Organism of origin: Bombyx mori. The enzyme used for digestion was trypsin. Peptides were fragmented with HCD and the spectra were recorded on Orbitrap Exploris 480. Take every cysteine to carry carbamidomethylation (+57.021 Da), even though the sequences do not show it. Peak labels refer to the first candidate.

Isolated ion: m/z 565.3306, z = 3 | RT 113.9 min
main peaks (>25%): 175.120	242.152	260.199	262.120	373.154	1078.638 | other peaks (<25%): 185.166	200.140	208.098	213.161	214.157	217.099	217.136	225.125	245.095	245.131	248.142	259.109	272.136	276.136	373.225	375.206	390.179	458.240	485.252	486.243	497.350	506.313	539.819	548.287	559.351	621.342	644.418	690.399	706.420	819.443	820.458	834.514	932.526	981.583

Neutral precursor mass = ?
Taking the proton mass 1.00728 off the m/z and then multiplying by 3 gives 1692.970 Da.

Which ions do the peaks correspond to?
y(2) 260.199
y(5) 559.351
y(6) 706.420
y(7) 834.514
y(8) 981.583
y(9) 1078.638
y(9)++ 539.819
b(2) 242.152
b(2)-NH3 225.125
b(4)-H2O 485.252
b(4)-NH3 486.243
a(2) 214.157
int. PFK 373.225
int. FNI 375.206
int. QFN 390.179
int. PFKFGI 690.399

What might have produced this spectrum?
  LQFNIPFKFGIEIK [almost certain]

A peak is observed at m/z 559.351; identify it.
The peak at m/z 559.351 is y(5): the last 5 residues (GIEIK), charge 1+.